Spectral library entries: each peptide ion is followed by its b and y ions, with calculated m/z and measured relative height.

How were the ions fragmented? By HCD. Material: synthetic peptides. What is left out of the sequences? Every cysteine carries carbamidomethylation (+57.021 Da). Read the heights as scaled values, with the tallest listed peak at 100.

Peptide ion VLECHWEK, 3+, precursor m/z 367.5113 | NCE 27
<147.113, 36> [y1]
<213.160, 11> [b2]
<276.155, 14> [y2]
<300.150, 8> [y4++]
<380.166, 34> [y5++]
<444.687, 35> [y6++]
<462.235, 44> [y3]
<501.229, 100> [y7++]
<502.233, 9> [b4]
<599.294, 33> [y4]
<759.324, 68> [y5]
<888.367, 42> [y6]

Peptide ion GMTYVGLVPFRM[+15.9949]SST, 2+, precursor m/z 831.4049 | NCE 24
<290.117, 9> [b3]
<453.180, 6> [b4]
<552.249, 10> [b5]
<597.266, 3> [y5]
<609.270, 4> [b6]
<722.354, 14> [b7]
<821.423, 17> [b8]
<841.387, 100> [y7]
<940.456, 23> [y8]
<1053.540, 5> [y9]
<1110.561, 47> [y10]
<1209.630, 11> [y11]

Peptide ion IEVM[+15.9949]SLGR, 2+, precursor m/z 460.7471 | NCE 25
<175.119, 2> [y1]
<232.140, 10> [y2]
<243.134, 85> [b2]
<290.150, 4> [y5++]
<339.684, 47> [y6++]
<342.202, 9> [b3]
<345.224, 6> [y3]
<404.205, 4> [y7++]
<432.257, 29> [y4]
<489.238, 3> [b4]
<576.270, 1> [b5]
<579.292, 40> [y5]
<678.360, 100> [y6]
<689.354, 1> [b6]
<746.375, 1> [b7]
<807.403, 35> [y7]

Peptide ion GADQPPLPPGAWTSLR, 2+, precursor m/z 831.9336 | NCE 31
<129.066, 2> [b2]
<175.119, 1> [y1]
<244.093, 12> [b3]
<372.151, 4> [b4]
<375.235, 1> [y3]
<444.240, 1> [y8++]
<469.204, 5> [b5]
<476.283, 1> [y4]
<492.767, 12> [y9++]
<566.257, 1> [b6]
<597.835, 1> [y11++]
<646.362, 100> [y12++]
<679.341, 8> [b7]
<776.394, 1> [b8]
<790.421, 1> [y7]
<887.473, 5> [y8]
<984.526, 54> [y9]
<1001.505, 1> [b11]
<1097.610, 2> [y10]
<1194.663, 24> [y11]
<1291.716, 21> [y12]

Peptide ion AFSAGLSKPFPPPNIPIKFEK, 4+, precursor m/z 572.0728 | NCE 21
<147.113, 1> [y1]
<219.113, 9> [b2]
<306.145, 27> [b3]
<377.182, 14> [b4]
<381.231, 4> [y6++]
<381.711, 3> [b8++]
<427.252, 5> [y11+++]
<434.203, 2> [b5]
<508.626, 7> [y13+++]
<547.287, 4> [b6]
<551.319, 3> [y4]
<551.324, 3> [y14+++]
<580.335, 8> [y15+++]
<591.848, 6> [y10++]
<618.029, 10> [y16+++]
<634.320, 2> [b7]
<637.036, 100> [y17+++]
<640.374, 21> [y11++]
<649.351, 1> [b13++]
<660.715, 82> [y18+++]
<689.726, 2> [y19+++]
<706.372, 2> [b14++]
<713.908, 2> [y12++]
<761.456, 9> [y6]
<762.435, 14> [y13++]
<869.998, 2> [y15++]
<955.051, 2> [y17++]
<1085.635, 2> [y9]

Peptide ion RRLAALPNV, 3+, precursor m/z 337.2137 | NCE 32
<118.086, 13> [y1]
<157.108, 2> [b2++]
<213.650, 1> [b3++]
<249.169, 7> [b4++]
<284.688, 71> [b5++]
<341.230, 100> [b6++]
<389.756, 10> [b7++]
<446.777, 17> [b8++]
<497.331, 3> [b4]
<568.368, 20> [b5]
<681.452, 7> [b6]

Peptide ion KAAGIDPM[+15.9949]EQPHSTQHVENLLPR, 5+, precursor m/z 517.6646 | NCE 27
<110.071, 12> [imm(H)]
<175.119, 6> [y1]
<200.139, 4> [b2]
<271.176, 5> [b3]
<272.172, 12> [y2]
<278.658, 5> [b6++]
<328.198, 25> [b4]
<385.256, 7> [y3]
<420.751, 3> [y7++]
<441.282, 48> [b5]
<489.280, 6> [y8++]
<498.340, 5> [y4]
<509.939, 9> [y13+++]
<556.309, 87> [b6]
<595.639, 12> [y15+++]
<612.383, 9> [y5]
<644.651, 27> [y16+++]
<647.349, 9> [y11++]
<677.002, 100> [y17+++]
<715.344, 7> [y18+++]
<741.425, 21> [y6]
<764.405, 18> [y13++]
<977.553, 5> [y8]